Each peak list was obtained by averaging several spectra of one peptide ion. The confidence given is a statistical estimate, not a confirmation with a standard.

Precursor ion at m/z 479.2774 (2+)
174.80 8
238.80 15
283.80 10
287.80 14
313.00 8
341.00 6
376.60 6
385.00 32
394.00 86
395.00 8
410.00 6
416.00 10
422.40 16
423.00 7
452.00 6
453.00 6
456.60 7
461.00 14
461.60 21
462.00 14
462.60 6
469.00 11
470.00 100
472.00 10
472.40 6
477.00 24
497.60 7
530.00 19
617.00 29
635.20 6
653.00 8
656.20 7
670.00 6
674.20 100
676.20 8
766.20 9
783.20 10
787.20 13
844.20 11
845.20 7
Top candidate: LGLGSNQIR (99%)
Chemical formula: C40H72N14O13
Intensity explained: 74%
Stretches of unproven order: none
What each peak is:
174.80 8 y(1)
238.80 15 unassigned
283.80 10 b(3)
287.80 14 y(2)
313.00 8 a(4)
341.00 6 b(4)
376.60 6 unassigned
385.00 32 y(7)-H2O++
394.00 86 y(7)++
395.00 8 unassigned
410.00 6 b(5)-H2O
416.00 10 y(3)
422.40 16 y(8)++
423.00 7 unassigned
452.00 6 unassigned
453.00 6 unassigned
456.60 7 unassigned
461.00 14 unassigned
461.60 21 unassigned
462.00 14 unassigned
462.60 6 unassigned
469.00 11 unassigned
470.00 100 prec-H2O++
472.00 10 unassigned
472.40 6 unassigned
477.00 24 unassigned
497.60 7 unassigned
530.00 19 y(4)
617.00 29 y(5)
635.20 6 unassigned
653.00 8 b(7)-NH3
656.20 7 y(6)-H2O
670.00 6 b(7)
674.20 100 y(6)
676.20 8 unassigned
766.20 9 b(8)-NH3
783.20 10 b(8)
787.20 13 y(7)
844.20 11 y(8)
845.20 7 y(8) isotope

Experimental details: Derived from Danio rerio. The peptide ions were fragmented by CID. Fragment masses are of low resolution, good to about 0.5 m/z.